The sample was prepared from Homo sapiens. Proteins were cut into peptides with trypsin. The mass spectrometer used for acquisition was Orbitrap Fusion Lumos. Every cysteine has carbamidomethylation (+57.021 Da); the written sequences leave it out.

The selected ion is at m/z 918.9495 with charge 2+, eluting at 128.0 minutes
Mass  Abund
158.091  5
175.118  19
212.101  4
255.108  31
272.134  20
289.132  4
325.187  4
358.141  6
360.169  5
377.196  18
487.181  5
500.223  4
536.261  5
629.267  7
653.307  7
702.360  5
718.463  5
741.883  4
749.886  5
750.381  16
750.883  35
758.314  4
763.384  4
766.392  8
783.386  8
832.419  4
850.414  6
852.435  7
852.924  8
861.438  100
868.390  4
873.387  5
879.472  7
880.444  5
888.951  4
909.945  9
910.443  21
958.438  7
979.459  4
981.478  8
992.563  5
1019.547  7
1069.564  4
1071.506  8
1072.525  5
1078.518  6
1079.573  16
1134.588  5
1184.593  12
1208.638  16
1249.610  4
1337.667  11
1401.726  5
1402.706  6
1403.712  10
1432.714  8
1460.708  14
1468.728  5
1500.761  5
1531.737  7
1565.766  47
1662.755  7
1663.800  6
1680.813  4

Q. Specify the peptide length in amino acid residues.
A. 15 residues long.

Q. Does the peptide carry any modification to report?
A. Nope.

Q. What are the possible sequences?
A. DRPMEESLLLFEAMR (high, 99%)

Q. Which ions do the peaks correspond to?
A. y1-NH3+ (158.09) | y1+ (175.12) | b2-NH3+ (255.11) | b2+ (272.13) | y2-NH3+ (289.13) | PME internal (358.14) | y3-NH3+ (360.17) | y3+ (377.20) | PMEE internal (487.18) | b4+ (500.22) | b9++ (536.26) | b5+ (629.27) | y5+ (653.31) | b6+ (758.31) | y6+ (766.39) | y13++ (783.39) | y14-H2O++ (852.44) | y14-NH3++ (852.92) | y14++ (861.44) | y7+ (879.47) | precursor-H2O++ (909.95) | precursor-NH3++ (910.44) | b8+ (958.44) | y8+ (992.56) | b9+ (1071.51) | y9+ (1079.57) | b10+ (1184.59) | y10+ (1208.64) | y11+ (1337.67) | a12+ (1432.71) | b12+ (1460.71) | y12+ (1468.73) | b13+ (1531.74) | y13+ (1565.77) | b14+ (1662.76)

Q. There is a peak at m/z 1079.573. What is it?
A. Peak at m/z 1079.573, assigned y9+: the last 9 residues (SLLLFEAMR), charge 1+.

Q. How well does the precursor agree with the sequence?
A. That is an error of -3.6 ppm, since the calculated m/z is 918.9528.

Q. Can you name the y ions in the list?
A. y1, y3, y5, y6, y7, y8, y9, y10, y11, y12, y13 and y14.

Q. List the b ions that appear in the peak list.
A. b2, b4, b5, b6, b8, b9, b10, b12, b13 and b14.